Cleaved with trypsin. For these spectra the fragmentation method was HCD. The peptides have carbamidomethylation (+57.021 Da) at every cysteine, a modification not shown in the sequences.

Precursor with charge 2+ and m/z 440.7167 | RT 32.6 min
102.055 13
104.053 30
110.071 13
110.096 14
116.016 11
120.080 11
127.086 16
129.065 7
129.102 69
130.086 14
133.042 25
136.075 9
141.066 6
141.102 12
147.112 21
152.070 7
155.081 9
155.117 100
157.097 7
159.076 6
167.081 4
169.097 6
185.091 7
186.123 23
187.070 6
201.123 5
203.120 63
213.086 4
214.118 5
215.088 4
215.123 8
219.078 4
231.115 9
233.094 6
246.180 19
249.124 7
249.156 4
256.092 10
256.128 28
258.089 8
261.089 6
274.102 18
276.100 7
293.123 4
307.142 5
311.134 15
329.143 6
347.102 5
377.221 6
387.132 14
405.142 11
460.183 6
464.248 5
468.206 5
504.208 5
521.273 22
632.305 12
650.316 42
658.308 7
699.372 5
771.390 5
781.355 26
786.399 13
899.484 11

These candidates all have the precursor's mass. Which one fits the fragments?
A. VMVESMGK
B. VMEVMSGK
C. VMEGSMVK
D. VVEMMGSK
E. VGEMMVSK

C, which is VMEGSMVK. b and y ions that find a matching peak: 4 for A, 5 for B, 9 for C, 2 for D and 4 for E.

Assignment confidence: 0.99
Annotated peaks:
147.112 y1 +K
246.180 y2 +V
377.221 y3 +M
464.248 y4 +S
521.273 y5 +G
650.316 y6 +E
781.355 y7 +M
231.115 b2 +VM
504.208 b5 +EGS
129.102 y1-H2O
130.086 y1-NH3
632.305 y6-H2O
203.120 a2
256.092 internal EGS-H2O
258.089 internal GSM-H2O
274.102 internal EGS
276.100 internal GSM
405.142 internal MEGS
102.055 Imm-E
104.053 Imm-M